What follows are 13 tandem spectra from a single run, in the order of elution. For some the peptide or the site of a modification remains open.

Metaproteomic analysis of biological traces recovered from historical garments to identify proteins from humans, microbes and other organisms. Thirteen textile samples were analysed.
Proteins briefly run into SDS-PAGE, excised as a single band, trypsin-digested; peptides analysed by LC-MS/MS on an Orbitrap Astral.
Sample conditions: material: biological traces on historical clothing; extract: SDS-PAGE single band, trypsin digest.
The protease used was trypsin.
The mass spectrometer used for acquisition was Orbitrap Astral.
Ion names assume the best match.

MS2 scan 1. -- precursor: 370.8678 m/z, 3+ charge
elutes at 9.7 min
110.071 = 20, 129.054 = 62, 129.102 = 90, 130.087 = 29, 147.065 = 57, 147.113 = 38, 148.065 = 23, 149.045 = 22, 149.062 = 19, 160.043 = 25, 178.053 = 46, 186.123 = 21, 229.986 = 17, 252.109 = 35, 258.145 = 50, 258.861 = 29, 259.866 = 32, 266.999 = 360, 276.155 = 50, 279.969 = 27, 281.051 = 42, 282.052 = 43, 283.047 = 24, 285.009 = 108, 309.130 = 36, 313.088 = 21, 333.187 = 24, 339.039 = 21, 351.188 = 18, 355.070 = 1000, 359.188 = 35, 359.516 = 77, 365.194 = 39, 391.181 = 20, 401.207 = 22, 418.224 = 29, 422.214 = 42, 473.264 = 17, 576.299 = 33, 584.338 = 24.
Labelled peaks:
y1 147.11
y2 276.16
y3 391.18
y5 576.30
b2 252.11
b3 309.13
b4 422.21
b8 2+ 418.22
y1-H2O 129.10
y1-NH3 130.09
y2-H2O 258.15
parent-NH3 3+ 365.19
immonium H 110.07
Top hit: NHGILGKN[Deamidated]EK - very strong

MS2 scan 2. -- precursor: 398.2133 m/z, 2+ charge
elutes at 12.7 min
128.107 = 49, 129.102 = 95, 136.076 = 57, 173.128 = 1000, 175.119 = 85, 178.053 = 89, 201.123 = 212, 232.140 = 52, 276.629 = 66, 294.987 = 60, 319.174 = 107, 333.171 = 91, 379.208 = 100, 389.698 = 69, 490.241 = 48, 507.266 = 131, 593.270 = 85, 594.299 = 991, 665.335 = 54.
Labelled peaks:
y1 175.12
y2 232.14
y3 379.21
y4 507.27
y5 594.30
b2 201.12
y4-NH3 490.24
a2 173.13
Top hit: TVSQFGR via the M+1 peak - very strong

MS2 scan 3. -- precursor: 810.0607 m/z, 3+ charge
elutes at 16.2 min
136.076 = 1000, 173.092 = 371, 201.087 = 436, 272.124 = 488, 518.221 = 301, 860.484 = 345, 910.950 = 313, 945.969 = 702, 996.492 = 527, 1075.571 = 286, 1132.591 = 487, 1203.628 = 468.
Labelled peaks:
y9 860.48
y11 1075.57
y12 1132.59
y13 1203.63
y19 2+ 945.97
y20 2+ 996.49
b2 201.09
b3 272.12
b5-H2O 518.22
a2 173.09
immonium Y 136.08
Top hit: EAAYTAQC[Carbamidomethyl]TQVAGSQGVDAATAKK via the M+2 peak - strong

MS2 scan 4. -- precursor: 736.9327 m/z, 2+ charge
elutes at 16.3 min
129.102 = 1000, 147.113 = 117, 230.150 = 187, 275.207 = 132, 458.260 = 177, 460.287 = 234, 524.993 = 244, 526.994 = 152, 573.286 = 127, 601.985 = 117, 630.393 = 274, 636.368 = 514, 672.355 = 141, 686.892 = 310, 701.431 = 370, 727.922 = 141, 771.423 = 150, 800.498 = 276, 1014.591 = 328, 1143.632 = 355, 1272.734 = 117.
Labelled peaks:
y1 147.11
y2 275.21
y4 460.29
y6 630.39
y7 701.43
y8 800.50
y10 1014.59
y11 1143.63
y12 2+ 636.37
y13 2+ 686.89
b4 458.26
b5 573.29
b6 672.36
b7 771.42
y1-H2O 129.10
internal TK 230.15
Top hit: VTKEDVVAAVANKK via the M+1 peak - very strong

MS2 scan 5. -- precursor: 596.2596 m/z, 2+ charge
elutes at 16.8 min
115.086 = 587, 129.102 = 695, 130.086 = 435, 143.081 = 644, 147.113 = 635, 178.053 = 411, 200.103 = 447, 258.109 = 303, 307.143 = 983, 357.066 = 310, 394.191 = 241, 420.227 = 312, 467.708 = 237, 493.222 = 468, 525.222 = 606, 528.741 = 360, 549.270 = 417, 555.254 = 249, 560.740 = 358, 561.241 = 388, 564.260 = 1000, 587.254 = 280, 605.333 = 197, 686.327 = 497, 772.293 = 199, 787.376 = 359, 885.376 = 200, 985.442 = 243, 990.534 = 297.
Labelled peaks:
y1 147.11
y2 307.14
y3 420.23
y4 549.27
y5 686.33
y6 787.38
y6 2+ 394.19
y7 2+ 467.71
y8 2+ 525.22
y9 2+ 560.74
b2 143.08
b3 258.11
b7 772.29
b8 885.38
y1-H2O 129.10
y1-NH3 130.09
y8-CH4SO 985.44
y8-CH4SO 2+ 493.22
y9-CH4SO 2+ 528.74
a2 115.09
parent-CH4SO 2+ 564.26
parent-H2O 2+ 587.25
y9 2+ 13C 561.24
Top hit: AADM[Oxidation]THEIC[Carbamidomethyl]K - very strong
Specificity: one end was not made by the enzyme

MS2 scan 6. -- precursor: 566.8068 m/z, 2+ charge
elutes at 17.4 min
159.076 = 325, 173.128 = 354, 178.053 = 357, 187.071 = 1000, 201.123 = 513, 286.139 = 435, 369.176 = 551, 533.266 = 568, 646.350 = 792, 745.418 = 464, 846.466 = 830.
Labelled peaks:
y5 533.27
y6 646.35
y7 745.42
y8 846.47
b2 187.07
b3 286.14
b4-H2O 369.18
a2 159.08
internal VT-CO 173.13
internal VT 201.12
Top hit: DAVTVLSNGQK via the M+1 peak - very strong

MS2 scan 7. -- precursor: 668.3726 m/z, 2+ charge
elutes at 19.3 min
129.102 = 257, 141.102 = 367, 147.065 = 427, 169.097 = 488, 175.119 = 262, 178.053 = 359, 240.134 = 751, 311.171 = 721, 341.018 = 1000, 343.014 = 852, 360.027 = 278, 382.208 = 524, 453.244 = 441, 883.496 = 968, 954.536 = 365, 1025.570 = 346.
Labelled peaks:
y1 175.12
y9 883.50
y10 954.54
y11 1025.57
b2 169.10
b3 240.13
b4 311.17
b5 382.21
b6 453.24
a2 141.10
Top hit: PAAAAAPVVVAAGDR - strong

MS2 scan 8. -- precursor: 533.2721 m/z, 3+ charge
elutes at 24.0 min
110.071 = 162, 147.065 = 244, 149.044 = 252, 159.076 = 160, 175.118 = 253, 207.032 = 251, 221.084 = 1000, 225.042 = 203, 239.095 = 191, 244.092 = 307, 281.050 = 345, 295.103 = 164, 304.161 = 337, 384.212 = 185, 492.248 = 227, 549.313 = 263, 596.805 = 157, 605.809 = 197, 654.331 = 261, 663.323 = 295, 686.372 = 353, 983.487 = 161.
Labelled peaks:
y1 175.12
y6 654.33
y7 2+ 384.21
y9 983.49
y9 2+ 492.25
y11 2+ 605.81
y12 2+ 663.32
b2 159.08
y11-H2O 2+ 596.81
immonium H 110.07
Top hit: TGLDQVTDLHLDGGR via the M+1 peak - very strong

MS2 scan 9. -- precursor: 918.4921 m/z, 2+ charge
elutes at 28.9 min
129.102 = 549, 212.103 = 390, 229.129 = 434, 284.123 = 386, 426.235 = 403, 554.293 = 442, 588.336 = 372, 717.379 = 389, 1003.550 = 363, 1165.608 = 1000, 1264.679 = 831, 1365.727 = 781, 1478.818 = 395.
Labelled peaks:
y5 588.34
y6 717.38
y10 1165.61
y11 1264.68
y12 1365.73
y13 1478.82
y1-H2O 129.10
b3-H2O 212.10
b6-H2O 554.29
Top hit: AGTQLTVYTALEAEQLK - strong
Specificity: one end was not made by the enzyme

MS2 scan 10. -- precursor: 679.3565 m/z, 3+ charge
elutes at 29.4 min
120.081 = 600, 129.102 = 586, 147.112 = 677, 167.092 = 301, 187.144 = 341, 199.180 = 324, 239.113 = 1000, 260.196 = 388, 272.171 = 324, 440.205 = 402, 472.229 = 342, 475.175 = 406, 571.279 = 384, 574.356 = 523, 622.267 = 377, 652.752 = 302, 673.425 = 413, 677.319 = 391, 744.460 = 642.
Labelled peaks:
y1 147.11
y2 260.20
y3 2+ 187.14
y6 574.36
y7 673.43
y8 744.46
b6 571.28
y1-H2O 129.10
immonium F 120.08
Top hit: GDVDLAC[Carbamidomethyl]DKFAVAVGSGILK via the M+1 peak - strong

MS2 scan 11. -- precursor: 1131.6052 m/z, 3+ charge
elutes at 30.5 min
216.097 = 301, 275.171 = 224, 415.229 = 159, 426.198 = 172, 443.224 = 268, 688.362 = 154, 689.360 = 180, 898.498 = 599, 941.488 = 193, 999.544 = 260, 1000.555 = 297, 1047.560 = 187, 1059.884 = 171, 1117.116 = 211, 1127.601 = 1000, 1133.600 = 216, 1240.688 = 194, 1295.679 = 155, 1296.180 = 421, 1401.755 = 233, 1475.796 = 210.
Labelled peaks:
y2 275.17
y6 688.36
y8 898.50
y9 999.54
y11 1127.60
y12 1240.69
y21 2+ 1117.12
y24 2+ 1295.68
y26 2+ 1401.76
b3 216.10
b5 443.22
b7 689.36
b17 2+ 941.49
b25 2+ 1296.18
b5-NH3 426.20
a5 415.23
y9 13C 1000.56
Top hit: GASQVFVIDNQPDRLQLAAQLGATPINAVEQK via the M+1 peak - strong

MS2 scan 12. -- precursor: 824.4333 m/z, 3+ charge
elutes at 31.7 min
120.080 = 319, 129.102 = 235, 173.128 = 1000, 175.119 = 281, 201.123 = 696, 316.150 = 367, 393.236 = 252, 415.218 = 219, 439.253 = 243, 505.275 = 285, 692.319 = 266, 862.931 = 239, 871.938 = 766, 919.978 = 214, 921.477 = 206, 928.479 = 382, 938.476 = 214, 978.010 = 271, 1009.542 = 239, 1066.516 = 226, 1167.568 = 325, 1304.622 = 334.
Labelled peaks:
y1 175.12
y10 1066.52
y11 1167.57
y12 1304.62
y16 2+ 871.94
y17 2+ 928.48
y18 2+ 978.01
b2 201.12
b3 316.15
y16-H2O 2+ 862.93
a2 173.13
internal VDSL 415.22
internal IPDL 439.25
immonium F 120.08
Top hit: TVDSLVIPDLLHTETGTVEFAGR via the M+1 peak - weak; alternatively TVDSLVLPDLLHTETGTVEFAGR via the M+1 peak - weak
These differ only by I and L, which have the same mass.

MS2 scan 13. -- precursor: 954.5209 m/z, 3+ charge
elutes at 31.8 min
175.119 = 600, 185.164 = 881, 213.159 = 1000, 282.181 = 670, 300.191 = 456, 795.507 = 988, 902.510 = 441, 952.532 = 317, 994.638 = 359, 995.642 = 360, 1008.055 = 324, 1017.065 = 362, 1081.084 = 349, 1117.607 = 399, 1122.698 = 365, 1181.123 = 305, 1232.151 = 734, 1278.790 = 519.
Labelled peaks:
y1 175.12
y7 795.51
y9 994.64
y10 1122.70
y12 1278.79
y17 2+ 952.53
y19 2+ 1081.08
y21 2+ 1181.12
b2 213.16
b3 300.19
y18-NH3 2+ 1008.06
b3-H2O 282.18
a2 185.16
y9 13C 995.64
Top hit: VLSVTEAEQTFTFEGVQAKPLPSLLR via the M+1 peak - strong